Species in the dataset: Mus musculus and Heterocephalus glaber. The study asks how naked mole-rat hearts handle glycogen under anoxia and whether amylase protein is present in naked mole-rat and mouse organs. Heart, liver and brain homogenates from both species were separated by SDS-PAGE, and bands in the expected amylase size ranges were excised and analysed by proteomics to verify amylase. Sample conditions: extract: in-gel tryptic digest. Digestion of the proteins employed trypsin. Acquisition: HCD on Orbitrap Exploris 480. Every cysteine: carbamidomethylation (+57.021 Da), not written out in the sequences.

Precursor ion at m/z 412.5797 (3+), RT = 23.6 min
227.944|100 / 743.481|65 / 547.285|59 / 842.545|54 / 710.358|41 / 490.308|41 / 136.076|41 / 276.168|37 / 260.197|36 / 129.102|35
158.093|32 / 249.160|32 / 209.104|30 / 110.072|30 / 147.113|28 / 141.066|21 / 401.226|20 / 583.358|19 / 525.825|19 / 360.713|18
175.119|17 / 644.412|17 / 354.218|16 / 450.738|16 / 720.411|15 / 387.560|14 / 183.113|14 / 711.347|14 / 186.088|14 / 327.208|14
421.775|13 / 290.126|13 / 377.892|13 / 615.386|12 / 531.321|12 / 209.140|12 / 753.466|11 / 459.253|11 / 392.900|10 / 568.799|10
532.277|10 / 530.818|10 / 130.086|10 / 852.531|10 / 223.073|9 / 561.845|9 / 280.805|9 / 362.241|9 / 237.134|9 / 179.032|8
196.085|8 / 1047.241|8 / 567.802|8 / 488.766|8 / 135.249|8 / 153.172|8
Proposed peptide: NAAHVVIRDLK
Assignment confidence: 0.99
Calculated mass: 1234.7146 Da
Precursor error: +2.2 ppm
Cleavages seen: 8 of 10
Measured neutral mass: 1234.717 Da
Annotated peaks: 110.07 (imm H), 129.10 (y1-H2O), 130.09 (y1-NH3), 147.11 (y1), 158.09 (a2), 186.09 (b2), 260.20 (y2), 327.21 (y8+++), 421.78 (y7++), 488.77 (b9++), 490.31 (y8++), 525.83 (y9++), 531.32 (y4), 644.41 (y5), 743.48 (y6), 842.55 (y7)